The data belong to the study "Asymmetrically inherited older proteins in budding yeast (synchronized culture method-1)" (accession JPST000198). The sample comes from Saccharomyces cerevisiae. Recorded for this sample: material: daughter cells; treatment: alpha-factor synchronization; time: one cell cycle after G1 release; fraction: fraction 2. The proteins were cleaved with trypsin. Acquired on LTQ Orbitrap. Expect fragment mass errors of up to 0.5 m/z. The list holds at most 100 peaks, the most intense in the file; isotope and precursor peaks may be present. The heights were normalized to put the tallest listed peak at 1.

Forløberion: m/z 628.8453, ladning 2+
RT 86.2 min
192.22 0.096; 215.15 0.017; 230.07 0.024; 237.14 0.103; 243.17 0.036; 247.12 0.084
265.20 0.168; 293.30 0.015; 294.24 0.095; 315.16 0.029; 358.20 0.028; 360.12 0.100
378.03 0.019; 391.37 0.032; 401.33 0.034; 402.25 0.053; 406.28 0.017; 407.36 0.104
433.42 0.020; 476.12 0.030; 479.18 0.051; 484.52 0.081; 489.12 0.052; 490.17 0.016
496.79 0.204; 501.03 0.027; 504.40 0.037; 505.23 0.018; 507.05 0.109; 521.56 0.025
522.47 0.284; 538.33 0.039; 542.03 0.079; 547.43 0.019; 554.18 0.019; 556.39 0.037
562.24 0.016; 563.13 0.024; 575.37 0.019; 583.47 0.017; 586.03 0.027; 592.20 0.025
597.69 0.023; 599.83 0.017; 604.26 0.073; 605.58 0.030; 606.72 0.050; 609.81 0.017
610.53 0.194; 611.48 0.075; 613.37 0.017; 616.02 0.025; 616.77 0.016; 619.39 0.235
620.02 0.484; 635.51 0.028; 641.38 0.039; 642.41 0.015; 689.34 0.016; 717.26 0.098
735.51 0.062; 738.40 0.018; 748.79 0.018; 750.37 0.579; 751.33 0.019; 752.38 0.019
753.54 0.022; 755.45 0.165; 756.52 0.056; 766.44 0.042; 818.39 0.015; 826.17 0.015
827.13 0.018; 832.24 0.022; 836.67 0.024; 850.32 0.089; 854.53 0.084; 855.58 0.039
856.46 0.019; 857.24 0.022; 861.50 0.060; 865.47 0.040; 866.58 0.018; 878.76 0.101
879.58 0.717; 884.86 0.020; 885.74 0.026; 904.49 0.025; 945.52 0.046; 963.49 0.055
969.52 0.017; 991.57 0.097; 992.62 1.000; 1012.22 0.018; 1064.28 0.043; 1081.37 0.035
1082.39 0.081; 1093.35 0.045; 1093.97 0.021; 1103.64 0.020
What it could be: {"YTIEDIDILR(+6.02)": "99%"}
Calculated monoisotopic mass: 1255.6755 Da
Backbone bonds with an ion: 7 of 9
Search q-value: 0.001
Protein match: Myosin-2 (MYO2, P19524)
Ion assignments:
m/z 237.14: a2
m/z 247.12: b2-H2O
m/z 265.20: b2
m/z 294.24: y2
m/z 360.12: b3-H2O
m/z 407.36: y3
m/z 496.79: y8++
m/z 504.40: y4-H2O
m/z 522.47: y4
m/z 604.26: b5-H2O
m/z 620.02: parent-H2O++
m/z 635.51: y5
m/z 735.51: b6
m/z 750.37: y6
m/z 751.33: y6 M+1
m/z 850.32: b7
m/z 861.50: y7-H2O
m/z 879.58: y7
m/z 945.52: b8-H2O
m/z 963.49: b8
m/z 992.62: y8